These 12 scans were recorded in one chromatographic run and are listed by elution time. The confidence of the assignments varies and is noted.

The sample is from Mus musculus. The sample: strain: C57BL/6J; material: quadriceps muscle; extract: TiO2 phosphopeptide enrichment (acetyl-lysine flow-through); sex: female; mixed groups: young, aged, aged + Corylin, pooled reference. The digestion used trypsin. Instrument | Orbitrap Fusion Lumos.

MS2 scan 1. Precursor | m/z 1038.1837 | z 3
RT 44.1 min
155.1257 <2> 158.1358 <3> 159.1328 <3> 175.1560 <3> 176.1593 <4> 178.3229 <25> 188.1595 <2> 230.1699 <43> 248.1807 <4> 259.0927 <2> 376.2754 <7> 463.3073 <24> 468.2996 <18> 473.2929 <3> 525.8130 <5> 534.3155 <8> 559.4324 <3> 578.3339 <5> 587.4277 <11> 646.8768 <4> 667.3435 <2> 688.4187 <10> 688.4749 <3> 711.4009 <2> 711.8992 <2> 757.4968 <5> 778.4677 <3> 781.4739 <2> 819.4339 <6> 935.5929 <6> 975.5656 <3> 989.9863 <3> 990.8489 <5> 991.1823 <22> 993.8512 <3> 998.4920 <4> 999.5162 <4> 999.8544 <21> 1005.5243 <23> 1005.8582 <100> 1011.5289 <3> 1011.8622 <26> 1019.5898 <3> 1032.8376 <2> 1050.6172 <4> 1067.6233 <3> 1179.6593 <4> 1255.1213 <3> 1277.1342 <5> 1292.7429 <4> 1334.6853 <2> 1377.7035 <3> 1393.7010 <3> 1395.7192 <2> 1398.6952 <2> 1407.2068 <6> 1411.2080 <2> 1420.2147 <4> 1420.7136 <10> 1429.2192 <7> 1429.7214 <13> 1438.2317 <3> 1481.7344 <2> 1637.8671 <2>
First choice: [+229.1629]-K[+229.1629]TS[+79.9663]FDENDSEELEDK[+229.1629]DSK[+229.1629]
Reliability: 95%
Theoretical neutral mass: 3111.5308 Da | Precursor error: -0.5 ppm | Share of listed intensity explained: 37% | Observed mass: 3111.529 Da
Peak annotations: whole tag at 230.17 | y1 at 376.28 | y2 at 463.31 | y4++ at 468.30 | y5++ at 525.81 | a1 at 559.43 | y3 at 578.33 | b1 at 587.43 | y7++ at 646.88 | b2 at 688.47 | y8++ at 711.40 | y8++ M+1 at 711.90 | b3-H3PO4 at 757.50 | y10++ at 819.43 | y4 at 935.59 | y13-NH3++ at 989.99 | y13++ at 998.49 | p-H3PO4+++ at 1005.52 | b5-H3PO4 at 1019.59 | y5 at 1050.62 | y6 at 1179.66 | y7 at 1292.74 | b8-H3PO4 at 1377.70 | y10 at 1637.87

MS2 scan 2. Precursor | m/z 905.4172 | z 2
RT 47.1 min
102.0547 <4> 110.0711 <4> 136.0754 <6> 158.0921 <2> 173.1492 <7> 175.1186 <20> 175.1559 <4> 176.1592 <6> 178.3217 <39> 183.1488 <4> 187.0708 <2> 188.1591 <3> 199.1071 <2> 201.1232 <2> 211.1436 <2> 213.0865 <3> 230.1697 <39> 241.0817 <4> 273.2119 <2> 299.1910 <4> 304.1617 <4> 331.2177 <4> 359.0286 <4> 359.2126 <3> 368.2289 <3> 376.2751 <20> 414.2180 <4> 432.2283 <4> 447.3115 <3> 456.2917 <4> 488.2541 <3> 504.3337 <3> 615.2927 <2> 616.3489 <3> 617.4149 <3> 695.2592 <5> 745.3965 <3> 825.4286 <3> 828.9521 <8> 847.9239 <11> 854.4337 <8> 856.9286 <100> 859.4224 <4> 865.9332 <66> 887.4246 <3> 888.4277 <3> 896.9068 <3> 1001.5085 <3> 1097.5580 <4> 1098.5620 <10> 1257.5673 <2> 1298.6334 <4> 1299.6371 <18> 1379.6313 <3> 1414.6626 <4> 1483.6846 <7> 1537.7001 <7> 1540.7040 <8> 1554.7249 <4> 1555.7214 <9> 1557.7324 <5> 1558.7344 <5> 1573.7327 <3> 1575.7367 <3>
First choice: [+229.1629]-S[+79.9663]DGGSPITGYYVER
Reliability: 85%
Could also be: something unlisted, probability 15%
Theoretical neutral mass: 1808.8185 Da | Precursor error: +0.7 ppm | Share of listed intensity explained: 19% | Observed mass: 1808.820 Da
Peak annotations: Imm-E at 102.05 | Imm-Y at 136.08 | y1-NH3 at 158.09 | y1 at 175.12 | whole tag at 230.17 | y2 at 304.16 | b2-H3PO4 at 414.22 | b5-H3PO4 at 615.29 | b5-H2O at 695.26 | b7-H3PO4 at 825.43 | y7 at 887.42 | p-NH3++ at 896.91 | y9 at 1097.56 | y12 at 1298.63

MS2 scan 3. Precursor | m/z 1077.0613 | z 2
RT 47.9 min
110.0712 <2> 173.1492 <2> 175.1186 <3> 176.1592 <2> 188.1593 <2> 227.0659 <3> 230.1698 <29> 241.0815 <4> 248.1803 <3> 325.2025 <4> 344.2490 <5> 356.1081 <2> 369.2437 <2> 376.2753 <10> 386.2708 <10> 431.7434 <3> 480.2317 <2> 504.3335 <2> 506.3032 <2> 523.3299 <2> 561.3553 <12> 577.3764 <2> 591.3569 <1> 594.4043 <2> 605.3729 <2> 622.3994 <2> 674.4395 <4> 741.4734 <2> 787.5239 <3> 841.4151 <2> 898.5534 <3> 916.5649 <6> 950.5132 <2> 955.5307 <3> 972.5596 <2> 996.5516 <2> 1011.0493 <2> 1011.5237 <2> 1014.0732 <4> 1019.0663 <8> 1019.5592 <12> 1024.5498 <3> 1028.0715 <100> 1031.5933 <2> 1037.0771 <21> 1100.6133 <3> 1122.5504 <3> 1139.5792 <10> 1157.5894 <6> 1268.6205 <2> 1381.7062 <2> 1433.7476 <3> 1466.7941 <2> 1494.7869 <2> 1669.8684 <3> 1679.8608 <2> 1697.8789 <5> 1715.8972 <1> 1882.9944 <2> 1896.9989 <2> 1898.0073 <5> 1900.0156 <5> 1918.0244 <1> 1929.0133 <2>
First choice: [+229.1629]-RHVFGES[+79.9663]DELIGQK[+229.1629]
Reliability: 99%
Theoretical neutral mass: 2152.1084 Da | Precursor error: -0.1 ppm | Share of listed intensity explained: 63% | Observed mass: 2152.108 Da
Peak annotations: Imm-H at 110.07 | whole tag at 230.17 | y1 at 376.28 | b1 at 386.27 | y2 at 504.33 | b2-NH3 at 506.30 | b2 at 523.33 | y3 at 561.36 | a3 at 594.40 | b3-NH3 at 605.37 | b3 at 622.40 | y4 at 674.44 | y5 at 787.52 | y6-H2O at 898.55 | y6 at 916.56 | b6 at 955.53 | b7-H3PO4 at 1024.55 | p-H3PO4++ at 1028.07 | y7 at 1031.59 | y8-H3PO4 at 1100.61 | b8-H3PO4 at 1139.58 | b9-H3PO4 at 1268.62 | b10-H3PO4 at 1381.71 | y11-H3PO4 at 1433.75 | b11-H3PO4 at 1494.79 | y13-H3PO4 at 1669.87 | b13-H3PO4 at 1679.86

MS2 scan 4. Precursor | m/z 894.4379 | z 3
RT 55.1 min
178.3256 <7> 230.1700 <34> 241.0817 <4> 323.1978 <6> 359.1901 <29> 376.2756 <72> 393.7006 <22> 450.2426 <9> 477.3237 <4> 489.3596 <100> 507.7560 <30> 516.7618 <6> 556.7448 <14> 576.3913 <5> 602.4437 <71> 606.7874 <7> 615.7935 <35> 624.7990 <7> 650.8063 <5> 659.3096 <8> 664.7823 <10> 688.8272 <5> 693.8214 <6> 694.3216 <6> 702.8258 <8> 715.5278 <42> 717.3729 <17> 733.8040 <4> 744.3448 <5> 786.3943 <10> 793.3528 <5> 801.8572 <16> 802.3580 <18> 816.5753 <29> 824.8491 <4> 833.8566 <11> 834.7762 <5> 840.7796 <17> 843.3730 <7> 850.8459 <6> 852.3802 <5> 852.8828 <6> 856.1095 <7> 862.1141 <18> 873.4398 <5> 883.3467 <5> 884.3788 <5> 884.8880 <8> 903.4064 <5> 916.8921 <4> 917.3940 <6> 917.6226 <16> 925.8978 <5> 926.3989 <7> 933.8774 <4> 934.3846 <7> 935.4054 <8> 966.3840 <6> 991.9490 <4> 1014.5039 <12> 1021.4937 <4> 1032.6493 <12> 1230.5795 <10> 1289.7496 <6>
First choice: [+229.1629]-ERSDS[+79.9663]LDTDSSM[+15.9949]DTTLILK[+229.1629]
Reliability: 99%
Theoretical neutral mass: 2680.2920 Da | Precursor error: -0.0 ppm | Share of listed intensity explained: 69% | Observed mass: 2680.292 Da
Peak annotations: whole tag at 230.17 | b4++ at 359.19 | y1 at 376.28 | b5-H3PO4++ at 393.70 | b6-H3PO4++ at 450.24 | y2 at 489.36 | b7-H3PO4++ at 507.76 | b7++ at 556.74 | y3 at 602.44 | b9-H3PO4++ at 615.79 | b10-H3PO4++ at 659.31 | b9++ at 664.78 | b11-H3PO4++ at 702.83 | y4 at 715.53 | b4 at 717.37 | b5-H3PO4 at 786.39 | y5 at 816.58 | b13-H3PO4++ at 833.86 | b5 at 884.38 | y6 at 917.62 | b7-H3PO4 at 1014.50 | y7 at 1032.65 | b9-H3PO4 at 1230.58 | y10-CH4SO at 1289.75

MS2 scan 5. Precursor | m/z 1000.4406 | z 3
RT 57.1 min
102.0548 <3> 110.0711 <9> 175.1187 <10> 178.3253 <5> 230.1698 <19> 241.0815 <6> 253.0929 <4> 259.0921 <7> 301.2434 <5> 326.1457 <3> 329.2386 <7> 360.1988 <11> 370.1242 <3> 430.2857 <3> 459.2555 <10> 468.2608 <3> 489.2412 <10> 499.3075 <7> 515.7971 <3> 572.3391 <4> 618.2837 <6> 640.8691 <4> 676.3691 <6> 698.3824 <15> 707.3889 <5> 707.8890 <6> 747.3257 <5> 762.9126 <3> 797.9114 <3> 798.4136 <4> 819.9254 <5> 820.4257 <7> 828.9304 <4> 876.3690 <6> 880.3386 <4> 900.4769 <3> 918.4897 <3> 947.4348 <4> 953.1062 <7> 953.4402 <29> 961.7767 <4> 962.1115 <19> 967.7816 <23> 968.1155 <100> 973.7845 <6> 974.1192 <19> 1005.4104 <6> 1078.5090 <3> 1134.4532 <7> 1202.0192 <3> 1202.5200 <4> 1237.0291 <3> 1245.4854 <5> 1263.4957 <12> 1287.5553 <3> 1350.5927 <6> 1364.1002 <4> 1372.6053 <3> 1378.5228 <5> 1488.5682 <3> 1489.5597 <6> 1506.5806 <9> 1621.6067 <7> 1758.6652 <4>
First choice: [+229.1629]-VTS[+79.9663]FRDLIHDQDEEEEEEEGQR
Reliability: 98%
Theoretical neutral mass: 2998.3032 Da | Precursor error: -1.1 ppm | Share of listed intensity explained: 50% | Observed mass: 2998.300 Da
Peak annotations: Imm-E at 102.05 | Imm-H at 110.07 | y1 at 175.12 | whole tag at 230.17 | int(EE-H2O) at 241.08 | int(HD) at 253.09 | int(EE) at 259.09 | a1 at 301.24 | b1 at 329.24 | y3 at 360.20 | b2 at 430.29 | b6-H3PO4++ at 459.26 | y4 at 489.24 | b3-H3PO4 at 499.31 | b7-H3PO4++ at 515.80 | b8-H3PO4++ at 572.34 | y5 at 618.28 | b9-H3PO4++ at 640.87 | b10-H3PO4++ at 698.38 | y6 at 747.33 | b12-H3PO4++ at 819.93 | b12-H3PO4++ M+1 at 820.43 | y7 at 876.37 | p-H3PO4+++ at 967.78 | y8 at 1005.41 | y9 at 1134.45 | y19++ at 1202.02 | y19++ M+1 at 1202.52 | y10-H2O at 1245.49 | y10 at 1263.50 | y11 at 1378.52 | y12-H2O at 1488.57 | y12-NH3 at 1489.56 | y12 at 1506.58 | y13 at 1621.61 | y14 at 1758.67

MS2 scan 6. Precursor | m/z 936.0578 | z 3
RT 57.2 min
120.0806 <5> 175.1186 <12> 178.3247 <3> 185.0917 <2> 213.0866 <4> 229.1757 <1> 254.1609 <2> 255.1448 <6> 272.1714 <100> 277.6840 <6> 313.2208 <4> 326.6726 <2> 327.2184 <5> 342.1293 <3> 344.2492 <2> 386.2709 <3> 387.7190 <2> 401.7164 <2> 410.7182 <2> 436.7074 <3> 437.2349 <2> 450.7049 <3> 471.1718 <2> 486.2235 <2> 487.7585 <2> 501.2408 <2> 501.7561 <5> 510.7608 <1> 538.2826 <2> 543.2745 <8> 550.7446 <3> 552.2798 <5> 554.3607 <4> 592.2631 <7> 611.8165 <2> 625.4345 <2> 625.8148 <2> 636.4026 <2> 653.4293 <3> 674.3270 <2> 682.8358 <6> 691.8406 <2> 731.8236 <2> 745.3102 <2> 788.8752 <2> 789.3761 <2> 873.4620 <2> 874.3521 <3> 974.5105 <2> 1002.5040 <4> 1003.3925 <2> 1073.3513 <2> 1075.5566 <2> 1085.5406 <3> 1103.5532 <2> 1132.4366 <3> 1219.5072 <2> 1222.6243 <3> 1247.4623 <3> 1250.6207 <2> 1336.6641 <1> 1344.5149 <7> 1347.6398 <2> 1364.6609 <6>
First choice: [+229.1629]-RVS[+79.9663]VC[+45.9877]AETFNPDEEEEDNDPR
Reliability: 99%
Theoretical neutral mass: 2805.1462 Da | Precursor error: +1.9 ppm | Share of listed intensity explained: 81% | Observed mass: 2805.152 Da
Peak annotations: Imm-F at 120.08 | y1 at 175.12 | int(PD-CO) at 185.09 | int(PD) at 213.09 | y2-H2O at 254.16 | y2-NH3 at 255.14 | y2 at 272.17 | b3-H3PO4++ at 277.68 | b3++ at 326.67 | b4-H3PO4++ at 327.22 | int(PDE) at 342.13 | b1 at 386.27 | b5-H3PO4++ at 401.72 | b6-H3PO4++ at 437.23 | b5++ at 450.70 | int(PDEE) at 471.17 | b6++ at 486.22 | y4 at 501.24 | b7-H3PO4++ at 501.76 | b7++ at 550.74 | b8-H3PO4++ at 552.28 | b3-H3PO4 at 554.36 | b8-H2O++ at 592.26 | b9-H3PO4++ at 625.81 | b4-H3PO4 at 653.43 | b10-H3PO4++ at 682.84 | b10++ at 731.82 | y6 at 745.31 | b12-H3PO4++ at 788.88 | b12-H3PO4++ M+1 at 789.38 | b6-H3PO4 at 873.46 | y7 at 874.35 | b7-H3PO4 at 1002.50 | y8 at 1003.39 | b8-H3PO4 at 1103.55 | y9 at 1132.44 | y10 at 1247.46 | b9-H3PO4 at 1250.62 | y11 at 1344.51 | b10-H3PO4 at 1364.66

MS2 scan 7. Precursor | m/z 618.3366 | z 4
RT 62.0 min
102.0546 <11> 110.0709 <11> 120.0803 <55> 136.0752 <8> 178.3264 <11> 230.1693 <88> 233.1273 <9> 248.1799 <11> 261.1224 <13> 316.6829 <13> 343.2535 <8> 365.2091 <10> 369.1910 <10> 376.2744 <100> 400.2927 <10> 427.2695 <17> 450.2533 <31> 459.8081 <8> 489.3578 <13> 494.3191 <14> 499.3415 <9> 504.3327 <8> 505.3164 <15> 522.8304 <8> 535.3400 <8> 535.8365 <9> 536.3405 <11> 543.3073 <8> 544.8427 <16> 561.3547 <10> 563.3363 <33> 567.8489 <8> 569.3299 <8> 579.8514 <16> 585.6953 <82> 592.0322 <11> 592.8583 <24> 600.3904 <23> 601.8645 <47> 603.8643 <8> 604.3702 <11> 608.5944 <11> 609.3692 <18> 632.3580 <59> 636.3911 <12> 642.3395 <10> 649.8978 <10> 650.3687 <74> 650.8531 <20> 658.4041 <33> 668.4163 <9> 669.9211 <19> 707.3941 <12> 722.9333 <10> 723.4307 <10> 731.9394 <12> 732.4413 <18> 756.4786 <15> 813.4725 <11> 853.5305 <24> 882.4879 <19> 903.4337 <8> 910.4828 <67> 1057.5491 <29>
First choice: [+229.1629]-GYISPYFINTS[+79.9663]K[+229.1629]GQK[+229.1629]
Reliability: 98%
Theoretical neutral mass: 2469.3277 Da | Precursor error: -4.2 ppm | Share of listed intensity explained: 61% | Observed mass: 2469.317 Da
Peak annotations: Imm-F at 120.08 | Imm-Y at 136.08 | whole tag at 230.17 | int(PY-CO) at 233.13 | int(PY) at 261.12 | y1 at 376.27 | b2 at 450.25 | y4++ at 459.81 | y5-H3PO4++ at 494.32 | y2 at 504.33 | a3 at 535.34 | y5++ at 543.31 | y6-H3PO4++ at 544.84 | y3 at 561.35 | b3 at 563.34 | y7-H3PO4++ at 601.86 | b4-H2O at 632.36 | y7-NH3++ at 642.34 | b4 at 650.37 | y7++ at 650.85 | y8-H3PO4++ at 658.40 | y8++ at 707.39 | y9-H3PO4++ at 731.94 | y9-H3PO4++ M+1 at 732.44 | y10-H3PO4++ at 813.47 | a6 at 882.49 | b6 at 910.48 | b7 at 1057.55

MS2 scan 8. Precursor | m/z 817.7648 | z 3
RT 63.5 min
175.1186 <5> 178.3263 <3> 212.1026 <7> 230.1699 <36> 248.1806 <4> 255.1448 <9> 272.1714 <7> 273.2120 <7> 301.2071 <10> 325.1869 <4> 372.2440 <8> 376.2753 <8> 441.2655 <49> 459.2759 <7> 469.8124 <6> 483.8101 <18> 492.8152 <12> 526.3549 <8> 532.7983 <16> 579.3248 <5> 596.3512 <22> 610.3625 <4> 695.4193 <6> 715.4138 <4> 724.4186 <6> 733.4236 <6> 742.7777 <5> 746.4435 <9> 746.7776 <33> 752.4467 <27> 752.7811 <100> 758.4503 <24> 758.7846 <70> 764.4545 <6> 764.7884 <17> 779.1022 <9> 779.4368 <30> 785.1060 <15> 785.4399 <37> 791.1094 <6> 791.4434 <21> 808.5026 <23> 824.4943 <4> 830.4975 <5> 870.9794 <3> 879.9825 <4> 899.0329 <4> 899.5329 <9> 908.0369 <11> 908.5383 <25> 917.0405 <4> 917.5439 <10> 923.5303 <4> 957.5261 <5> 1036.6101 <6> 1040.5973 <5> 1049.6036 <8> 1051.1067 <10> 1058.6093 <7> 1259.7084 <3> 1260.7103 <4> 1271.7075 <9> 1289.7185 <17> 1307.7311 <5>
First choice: [+229.1629]-AAS[+79.9663]PAK[+229.1629]PSS[+79.9663]LDLVPNLPR
Reliability: 70%
Could also be: [+229.1629]-AAS[+79.9663]PAK[+229.1629]PS[+79.9663]SLDLVPNLPR, probability 30%
Observed mass: 2450.273 Da
Peak annotations, assuming the first: y1 at 175.12 | whole tag at 230.17 | y2-NH3 at 255.14 | y2 at 272.17 | a1 at 273.21 | b1 at 301.21 | int(PNL) at 325.19 | b2 at 372.24 | b3-H3PO4 at 441.27 | b6-H3PO4++ at 483.81 | int(PAK[+229.1629]) at 526.35 | b6++ at 532.80 | y5-NH3 at 579.32 | y5 at 596.35 | y6 at 695.42 | p-H3PO4+++ at 785.11 | p-H3PO4+++ M+1 at 785.44 | y7 at 808.50 | y15-H3PO4++ at 908.04 | y8 at 923.53 | y9 at 1036.61 | y12-H3PO4 at 1289.72

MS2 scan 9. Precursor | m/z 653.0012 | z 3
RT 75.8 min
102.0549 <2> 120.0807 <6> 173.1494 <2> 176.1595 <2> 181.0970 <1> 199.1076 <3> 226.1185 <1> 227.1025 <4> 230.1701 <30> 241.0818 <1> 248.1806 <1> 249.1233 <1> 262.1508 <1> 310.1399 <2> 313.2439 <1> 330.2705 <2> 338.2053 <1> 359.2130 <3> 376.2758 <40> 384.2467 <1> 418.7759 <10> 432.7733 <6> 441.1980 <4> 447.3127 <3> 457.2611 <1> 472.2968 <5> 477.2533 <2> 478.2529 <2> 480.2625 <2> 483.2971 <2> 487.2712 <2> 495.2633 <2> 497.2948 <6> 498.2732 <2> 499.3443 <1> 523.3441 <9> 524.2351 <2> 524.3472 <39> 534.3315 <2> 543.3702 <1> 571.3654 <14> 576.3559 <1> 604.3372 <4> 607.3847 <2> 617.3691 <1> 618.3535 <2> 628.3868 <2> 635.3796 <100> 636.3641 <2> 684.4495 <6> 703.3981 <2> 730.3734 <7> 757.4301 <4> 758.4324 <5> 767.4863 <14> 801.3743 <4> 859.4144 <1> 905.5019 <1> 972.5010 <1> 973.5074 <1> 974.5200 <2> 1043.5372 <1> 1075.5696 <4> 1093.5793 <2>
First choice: [+229.1629]-ASS[+79.9663]FVLALEPELESR
Reliability: 55%
Could also be: [+229.1629]-AS[+79.9663]SFVLALEPELESR, probability 35%
Observed mass: 1955.982 Da
Peak annotations, assuming the first: Imm-E at 102.05 | Imm-F at 120.08 | whole tag at 230.17 | y2 at 262.15 | b3-H3PO4 at 457.26 | b5-H3PO4 at 703.40 | y6 at 730.37 | b5 at 801.37 | y7 at 859.41 | y8 at 972.50 | y8 M+1 at 973.51 | y9 at 1043.54

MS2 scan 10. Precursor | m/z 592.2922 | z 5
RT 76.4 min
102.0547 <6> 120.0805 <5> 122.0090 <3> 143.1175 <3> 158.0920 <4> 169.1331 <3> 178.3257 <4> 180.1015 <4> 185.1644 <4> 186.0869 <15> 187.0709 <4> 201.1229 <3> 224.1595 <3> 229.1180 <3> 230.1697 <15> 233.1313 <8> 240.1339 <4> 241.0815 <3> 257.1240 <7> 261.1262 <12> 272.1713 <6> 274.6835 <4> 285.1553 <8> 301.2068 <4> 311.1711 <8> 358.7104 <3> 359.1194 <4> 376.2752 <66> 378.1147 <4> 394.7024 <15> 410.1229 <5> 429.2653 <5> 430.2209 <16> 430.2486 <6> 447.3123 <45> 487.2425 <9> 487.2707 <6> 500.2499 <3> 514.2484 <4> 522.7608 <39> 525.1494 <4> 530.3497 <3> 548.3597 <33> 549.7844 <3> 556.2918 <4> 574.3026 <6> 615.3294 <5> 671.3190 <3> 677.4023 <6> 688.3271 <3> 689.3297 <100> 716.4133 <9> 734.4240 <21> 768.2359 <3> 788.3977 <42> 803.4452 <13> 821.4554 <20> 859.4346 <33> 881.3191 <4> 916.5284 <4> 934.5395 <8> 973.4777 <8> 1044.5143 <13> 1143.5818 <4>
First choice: [+229.1629]-AEGSDVANAVLDGADC[+45.9877]IM[+15.9949]LSGETAK[+229.1629]
Reliability: 99%
Theoretical neutral mass: 2956.4234 Da | Precursor error: +0.4 ppm | Share of listed intensity explained: 79% | Observed mass: 2956.425 Da
Peak annotations: Imm-E at 102.05 | int(AN-CO) at 158.09 | int(AN) at 186.09 | int(EG) at 187.07 | int(LS) at 201.12 | y2++ at 224.16 | int(LD) at 229.12 | whole tag at 230.17 | int(IM[+15.9949]-CO) at 233.13 | int(ANA) at 257.12 | int(IM[+15.9949]) at 261.13 | y3++ at 274.68 | int(VAN) at 285.16 | b1 at 301.21 | y5-H2O++ at 358.71 | int(DGAD) at 359.12 | y1 at 376.28 | int(DC[+45.9877]I) at 378.11 | int(C[+45.9877]IM[+15.9949]) at 410.12 | b2 at 430.25 | y2 at 447.31 | b3 at 487.27 | int(DC[+45.9877]IM[+15.9949]) at 525.15 | y3-H2O at 530.35 | y3 at 548.36 | b4-H2O at 556.29 | b4 at 574.30 | b5-H2O at 671.32 | y4 at 677.40 | b5 at 689.33 | y5-H2O at 716.41 | y5 at 734.42 | b6 at 788.40 | y6-H2O at 803.45 | y6 at 821.46 | b7 at 859.43 | y7-H2O at 916.53 | y7 at 934.54 | b8 at 973.48 | b9 at 1044.51 | b10 at 1143.58

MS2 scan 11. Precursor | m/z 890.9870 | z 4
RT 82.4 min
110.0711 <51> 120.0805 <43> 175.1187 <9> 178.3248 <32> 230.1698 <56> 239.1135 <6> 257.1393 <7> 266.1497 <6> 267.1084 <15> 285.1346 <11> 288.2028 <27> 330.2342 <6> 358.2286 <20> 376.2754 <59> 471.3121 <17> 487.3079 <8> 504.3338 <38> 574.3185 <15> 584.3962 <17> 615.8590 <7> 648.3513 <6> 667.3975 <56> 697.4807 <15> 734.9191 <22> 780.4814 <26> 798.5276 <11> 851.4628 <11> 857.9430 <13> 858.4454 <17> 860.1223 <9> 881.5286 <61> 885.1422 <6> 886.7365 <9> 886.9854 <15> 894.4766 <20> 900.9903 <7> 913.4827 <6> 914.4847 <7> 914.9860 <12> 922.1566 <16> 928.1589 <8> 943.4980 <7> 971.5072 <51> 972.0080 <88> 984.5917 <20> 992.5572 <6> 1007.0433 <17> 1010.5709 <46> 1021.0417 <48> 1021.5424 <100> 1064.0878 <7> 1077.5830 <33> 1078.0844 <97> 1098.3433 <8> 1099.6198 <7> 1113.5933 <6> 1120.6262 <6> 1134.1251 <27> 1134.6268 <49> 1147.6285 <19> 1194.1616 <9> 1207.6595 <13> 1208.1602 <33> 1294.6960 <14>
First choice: [+229.1629]-QLLLTADDRVNPC[+45.9877]IGGVILFHETLYQK[+229.1629]
Reliability: 99%
Theoretical neutral mass: 3559.9301 Da | Precursor error: -3.1 ppm | Share of listed intensity explained: 78% | Observed mass: 3559.919 Da
Peak annotations: Imm-H at 110.07 | Imm-F at 120.08 | whole tag at 230.17 | int(HE-CO) at 239.11 | int(FH-CO) at 257.14 | int(HE) at 267.11 | int(FH) at 285.13 | a1 at 330.23 | b1 at 358.23 | y1 at 376.28 | b2 at 471.31 | y2-NH3 at 487.31 | y2 at 504.33 | y7++ at 574.32 | b3 at 584.40 | y3 at 667.40 | b4 at 697.48 | b11++ at 734.92 | y4 at 780.48 | b5 at 798.53 | b13++ at 857.94 | b13++ M+1 at 858.45 | y5 at 881.53 | p-NH3++++ at 886.74 | p-NH3++++ M+1 at 886.99 | b14++ at 914.48 | b14++ M+1 at 914.99 | b16++ at 971.51 | b16++ M+1 at 972.01 | b7 at 984.59 | y6-H2O at 992.56 | y6 at 1010.57 | b17++ at 1021.04 | b17++ M+1 at 1021.54 | b18++ at 1077.58 | b8 at 1099.62 | b19++ at 1134.13 | b19++ M+1 at 1134.63 | y7 at 1147.63 | b20++ at 1207.66 | b20++ M+1 at 1208.16 | y8 at 1294.70

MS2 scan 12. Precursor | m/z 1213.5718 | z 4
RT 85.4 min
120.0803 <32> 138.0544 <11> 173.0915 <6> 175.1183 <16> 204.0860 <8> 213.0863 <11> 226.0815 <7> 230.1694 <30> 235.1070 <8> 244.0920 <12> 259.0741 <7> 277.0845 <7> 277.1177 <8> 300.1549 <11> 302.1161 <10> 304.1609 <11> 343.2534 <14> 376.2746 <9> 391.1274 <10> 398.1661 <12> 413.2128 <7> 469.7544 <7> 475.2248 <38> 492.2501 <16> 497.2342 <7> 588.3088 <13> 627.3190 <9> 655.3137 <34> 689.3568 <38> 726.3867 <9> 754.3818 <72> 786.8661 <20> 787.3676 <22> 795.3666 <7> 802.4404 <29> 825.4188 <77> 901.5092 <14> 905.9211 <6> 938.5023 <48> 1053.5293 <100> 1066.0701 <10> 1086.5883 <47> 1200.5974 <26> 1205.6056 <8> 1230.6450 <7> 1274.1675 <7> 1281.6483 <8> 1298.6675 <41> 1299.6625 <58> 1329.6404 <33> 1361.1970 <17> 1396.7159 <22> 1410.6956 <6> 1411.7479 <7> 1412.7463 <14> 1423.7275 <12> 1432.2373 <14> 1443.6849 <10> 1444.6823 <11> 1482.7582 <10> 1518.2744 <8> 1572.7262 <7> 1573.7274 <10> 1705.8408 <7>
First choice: [+229.1629]-LC[+45.9877]YVALDFENEM[+15.9949]ATAASSSSLEK[+229.1629]S[+79.9663]YELPDGQVITIGNER
Reliability: 15%
Could also be: [+229.1629]-LC[+45.9877]YVALDFENEM[+15.9949]ATAAS[+79.9663]SSSLEK[+229.1629]SYELPDGQVITIGNER, probability 15%; [+229.1629]-LC[+45.9877]YVALDFENEM[+15.9949]ATAASS[+79.9663]SSLEK[+229.1629]SYELPDGQVITIGNER, probability 15%; [+229.1629]-LC[+45.9877]YVALDFENEM[+15.9949]ATAASSS[+79.9663]SLEK[+229.1629]SYELPDGQVITIGNER, probability 15%; something unlisted, probability 40%
Observed mass: 4850.258 Da
Peak annotations, assuming the first: Imm-F at 120.08 | int(AT) at 173.09 | y1 at 175.12 | int(PD) at 213.09 | int(EN-H2O) at 226.08 | whole tag at 230.17 | int(EN) at 244.09 | int(EM[+15.9949]-H2O) at 259.07 | int(EM[+15.9949]) at 277.08 | int(FE) at 277.12 | int(ALD) at 300.15 | y2 at 304.16 | b1 at 343.25 | int(NEM[+15.9949]) at 391.13 | int(PDGQ) at 398.17 | y4 at 475.22 | b2 at 492.25 | int(PDGQV) at 497.23 | y5 at 588.31 | a3 at 627.32 | b3 at 655.31 | y6 at 689.36 | a4 at 726.39 | b4 at 754.38 | y7 at 802.44 | b5 at 825.42 | y8 at 901.51 | b6 at 938.50 | b7 at 1053.53 | y10 at 1086.59 | b8 at 1200.60 | y12-NH3 at 1281.65 | y12 at 1298.67 | y12 M+1 at 1299.66 | b9 at 1329.64 | y13 at 1411.75 | b10 at 1443.68 | b10 M+1 at 1444.68 | b11 at 1572.73 | b11 M+1 at 1573.73